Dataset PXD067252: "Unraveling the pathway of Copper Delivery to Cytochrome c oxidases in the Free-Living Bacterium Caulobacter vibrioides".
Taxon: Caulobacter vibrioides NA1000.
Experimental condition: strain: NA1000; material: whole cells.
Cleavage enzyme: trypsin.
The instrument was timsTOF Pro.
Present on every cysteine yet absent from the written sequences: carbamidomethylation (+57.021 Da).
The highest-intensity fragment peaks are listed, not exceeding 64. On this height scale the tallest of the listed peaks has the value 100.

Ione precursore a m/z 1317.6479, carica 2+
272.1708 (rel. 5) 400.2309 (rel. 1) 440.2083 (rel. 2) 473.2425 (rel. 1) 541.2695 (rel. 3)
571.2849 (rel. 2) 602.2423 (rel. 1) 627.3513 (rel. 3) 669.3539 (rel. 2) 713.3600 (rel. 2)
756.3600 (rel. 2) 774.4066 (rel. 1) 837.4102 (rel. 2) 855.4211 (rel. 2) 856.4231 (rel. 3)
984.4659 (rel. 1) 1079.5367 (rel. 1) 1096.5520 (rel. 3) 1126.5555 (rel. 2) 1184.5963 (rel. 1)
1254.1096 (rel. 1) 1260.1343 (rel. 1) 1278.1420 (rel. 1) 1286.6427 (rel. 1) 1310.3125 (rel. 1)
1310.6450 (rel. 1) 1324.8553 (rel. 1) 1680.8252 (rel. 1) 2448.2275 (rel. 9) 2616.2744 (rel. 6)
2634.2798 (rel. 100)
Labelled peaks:
272.1708  y2
400.2309  y3
440.2083  b5
541.2695  b6
627.3513  y5
756.3600  b8
774.4066  y6
837.4102  b9-18
855.4211  b9
1079.5367  b12-17
1096.5520  b12
1126.5555  y21^2
1260.1343  y24^2
1680.8252  b18-17
2448.2275  y23
2634.2798  precursor
Possible sequences:
1. DAPVGTNTVGAISAINDTYM(+15.99)NLQPR [99%]
Modified residues: oxidation on M20; Formula: C111H180N32O40S; Calculated monoisotopic mass: 2633.2755 Da; Mass error: +2.2 ppm; Cleavages seen: 12 of 24; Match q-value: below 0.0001; Protein: TonB-dependent outer membrane receptor (CCNA_01034, A0A0H3C8G9); Precursor neutral mass: 2633.281 Da